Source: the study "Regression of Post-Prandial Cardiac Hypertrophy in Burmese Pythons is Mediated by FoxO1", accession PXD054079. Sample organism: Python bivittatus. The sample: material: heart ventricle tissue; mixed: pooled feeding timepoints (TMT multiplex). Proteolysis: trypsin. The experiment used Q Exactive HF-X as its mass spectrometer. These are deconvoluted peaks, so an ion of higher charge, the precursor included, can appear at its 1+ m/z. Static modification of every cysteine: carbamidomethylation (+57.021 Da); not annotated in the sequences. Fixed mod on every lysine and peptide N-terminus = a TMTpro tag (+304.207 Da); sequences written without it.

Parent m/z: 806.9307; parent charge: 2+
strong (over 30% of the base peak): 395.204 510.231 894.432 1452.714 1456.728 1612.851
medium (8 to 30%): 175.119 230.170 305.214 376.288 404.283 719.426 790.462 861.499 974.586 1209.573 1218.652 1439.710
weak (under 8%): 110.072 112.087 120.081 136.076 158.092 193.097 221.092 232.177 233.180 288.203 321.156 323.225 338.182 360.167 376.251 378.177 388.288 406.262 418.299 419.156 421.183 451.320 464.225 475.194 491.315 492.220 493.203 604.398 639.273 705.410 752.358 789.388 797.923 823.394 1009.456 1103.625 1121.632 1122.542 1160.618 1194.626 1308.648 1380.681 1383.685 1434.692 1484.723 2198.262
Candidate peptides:
- VSLDAALEN[+0.9840]GYR, 99%
PTMs: deamidation on N9 | Calculated mass: 1611.8429 Da | Bond coverage: 11 of 11 | Protein match: Uncharacterized protein LOC103065012 (LOC103065012, A0A9F2WHA0) | Protein positions: 19-30
Annotated peaks:
- y3, 395.20
- parent, 1612.85
- y8, 894.43
- y4, 510.23
- b4, 719.43
- b1, 404.28
- y1, 175.12
- y11, 1209.57
- b6, 861.50
- whole tag, 305.21
- b9, 1218.65
- a1, 376.29
- b5, 790.46
- b7, 974.59
- y4-H2O, 492.22
- immonium Y, 136.08
- b2, 491.32
- y4-NH3, 493.20
- b8, 1103.63
- y9, 1009.46
- y3-NH3, 378.18
- b3, 604.40
- y1-NH3, 158.09
- y2-NH3, 321.16
- parent-H2O²⁺, 797.92
- y6, 752.36
- y7, 823.39
- internal GY-CO, 193.10
- immonium R-NH3, 112.09
- y2, 338.18
- internal GY, 221.09
- y5, 639.27
- y10, 1122.54